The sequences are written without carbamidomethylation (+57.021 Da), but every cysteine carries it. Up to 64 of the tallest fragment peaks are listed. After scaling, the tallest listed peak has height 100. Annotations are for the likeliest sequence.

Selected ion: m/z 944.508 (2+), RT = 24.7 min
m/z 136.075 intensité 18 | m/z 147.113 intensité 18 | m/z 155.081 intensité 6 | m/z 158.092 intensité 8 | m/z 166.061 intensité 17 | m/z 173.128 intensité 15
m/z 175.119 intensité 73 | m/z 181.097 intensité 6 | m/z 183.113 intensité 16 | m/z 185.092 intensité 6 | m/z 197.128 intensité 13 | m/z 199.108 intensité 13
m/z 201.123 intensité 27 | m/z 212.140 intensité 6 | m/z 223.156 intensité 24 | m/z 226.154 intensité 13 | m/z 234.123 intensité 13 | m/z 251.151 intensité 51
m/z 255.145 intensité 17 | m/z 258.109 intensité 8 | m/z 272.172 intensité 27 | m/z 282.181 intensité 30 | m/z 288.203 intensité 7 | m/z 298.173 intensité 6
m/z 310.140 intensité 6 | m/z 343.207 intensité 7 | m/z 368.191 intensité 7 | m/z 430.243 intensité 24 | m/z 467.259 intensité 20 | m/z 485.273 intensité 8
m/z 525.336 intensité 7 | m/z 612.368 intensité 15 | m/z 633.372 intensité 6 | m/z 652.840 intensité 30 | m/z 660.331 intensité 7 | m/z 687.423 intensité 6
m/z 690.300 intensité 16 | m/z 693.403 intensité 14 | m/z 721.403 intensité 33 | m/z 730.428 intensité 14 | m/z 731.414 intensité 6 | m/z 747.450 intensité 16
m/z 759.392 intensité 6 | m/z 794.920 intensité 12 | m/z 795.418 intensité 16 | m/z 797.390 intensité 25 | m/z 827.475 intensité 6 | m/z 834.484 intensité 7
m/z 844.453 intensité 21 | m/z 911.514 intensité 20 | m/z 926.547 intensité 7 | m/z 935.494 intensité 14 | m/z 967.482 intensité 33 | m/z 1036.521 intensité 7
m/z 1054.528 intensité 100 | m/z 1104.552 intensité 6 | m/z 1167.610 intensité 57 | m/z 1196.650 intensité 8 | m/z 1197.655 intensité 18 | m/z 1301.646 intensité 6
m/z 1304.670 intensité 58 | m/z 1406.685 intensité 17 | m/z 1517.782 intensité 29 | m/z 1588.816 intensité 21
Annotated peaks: 175.12 -> y1 +R | 272.17 -> y2 +P | 343.21 -> y3 +A | 430.24 -> y4 +S | 660.33 -> y6 +TE | 797.39 -> y7 +H | 1054.53 -> y10 +SGL | 1167.61 -> y11 +I | 1304.67 -> y12 +H | 652.84 -> y12 2+ | 1517.78 -> y15 +GGV | 759.39 -> y15 2+ | 1588.82 -> y16 +A | 794.92 -> y16 2+ | 844.45 -> y17 2+ +V | 201.12 -> b2 +VT | 485.27 -> b6 | 721.40 -> b8 +VH | 834.48 -> b9 +I | 158.09 -> y1-NH3 | 255.15 -> y2-NH3 | 1036.52 -> y10-H2O | 183.11 -> b2-H2O | 282.18 -> b3-H2O | 467.26 -> b6-H2O | 173.13 -> a2 | 693.40 -> a8 | 935.49 -> prec-H2O 2+ | 223.16 -> internal HI-CO | 251.15 -> internal HI | 795.42 -> y16 2+ 13C
Call: VTVAGGVHISGLHTESAPR (prob. 0.99)
Chemical formula: C81H134N26O26; Source protein: Fatty acid synthase (FASN, P49327); Residues the ladder does not order: V1-T2, S10-L12, T14-E15

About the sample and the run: Sample from Homo sapiens. Experimental condition: strain: UM-UC-3; material: cultured cells; genotype: empty vector control; health: urothelial carcinoma; medium: DMEM GlutaMAX with 10% fetal calf serum. The sample was digested using trypsin. Fragmentation: HCD; instrument: Q Exactive.